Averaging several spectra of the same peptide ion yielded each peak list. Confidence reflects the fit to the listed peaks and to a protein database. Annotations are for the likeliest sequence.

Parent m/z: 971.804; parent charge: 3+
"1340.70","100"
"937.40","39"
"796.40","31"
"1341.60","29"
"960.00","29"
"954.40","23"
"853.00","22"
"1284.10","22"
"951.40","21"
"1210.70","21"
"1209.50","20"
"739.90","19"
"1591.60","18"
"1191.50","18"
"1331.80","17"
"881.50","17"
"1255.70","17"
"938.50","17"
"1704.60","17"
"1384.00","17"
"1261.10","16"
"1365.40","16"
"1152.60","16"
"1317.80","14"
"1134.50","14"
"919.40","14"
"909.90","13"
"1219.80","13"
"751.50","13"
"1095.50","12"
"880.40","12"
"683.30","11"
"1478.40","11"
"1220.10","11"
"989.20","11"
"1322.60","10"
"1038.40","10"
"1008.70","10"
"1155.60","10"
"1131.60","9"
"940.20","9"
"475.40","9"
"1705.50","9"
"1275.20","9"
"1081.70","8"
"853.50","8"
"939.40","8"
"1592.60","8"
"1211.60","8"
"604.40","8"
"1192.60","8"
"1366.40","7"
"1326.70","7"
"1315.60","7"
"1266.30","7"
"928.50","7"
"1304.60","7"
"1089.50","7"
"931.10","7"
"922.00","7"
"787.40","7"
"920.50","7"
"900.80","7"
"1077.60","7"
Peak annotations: 475.40 -> y5; 604.40 -> y6 +E; 751.50 -> y7 +F; 880.40 -> y8 +E; 937.40 -> y9 +G; 1038.40 -> y10 +T; 1095.50 -> y11 +G; 1152.60 -> y12 +G; 1209.50 -> y13 +G; 1322.60 -> y14 +I; 940.20 -> y19 2+; 1326.70 -> y27 2+; 1266.30 -> b12; 1365.40 -> b13 +V; 1478.40 -> b14 +L; 739.90 -> b14 2+; 1591.60 -> b15 +I; 796.40 -> b15 2+; 1704.60 -> b16 +I; 853.00 -> b16 2+; 881.50 -> b17 2+ +G; 909.90 -> b18 2+ +G; 1155.60 -> b23 2+; 1255.70 -> b25 2+ +EA; 1284.10 -> b26 2+ +G; 1340.70 -> b27 2+ +I; 1384.00 -> b28 2+ +S; 919.40 -> y9-H2O; 1077.60 -> y11-H2O; 1134.50 -> y12-H2O; 1304.60 -> y14-H2O; 931.10 -> y19-H2O 2+; 1131.60 -> y23-H2O 2+; 1261.10 -> y26-H2O 2+; 1317.80 -> y27-H2O 2+; 787.40 -> b15-H2O 2+; 900.80 -> b18-H2O 2+; 1275.20 -> b26-H2O 2+; 1331.80 -> b27-H2O 2+; 1191.50 -> y13-H2O or y24 2+; 1219.80 -> y25 2+ or b24 2+; 1366.40 -> b13 iso1; 1592.60 -> b15 iso1; 1705.50 -> b16 iso1
Possible identities:
  NM(ox)ITGTSQADC(cam)AVLIIGGGTGEFEAGISK [firm]
Mods: oxidation on M2 and carbamidomethylation on C11
Theoretical neutral mass: 2912.3896 Da
Share of listed intensity explained: 73%
Cleavages seen: 19 of 28
Protein: Elongation factor 1-alpha-A (tef101, P0CT53)

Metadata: The sample is from Schizosaccharomyces pombe. Fragmentation was done with CID. Expect fragment mass errors of up to 0.5 m/z.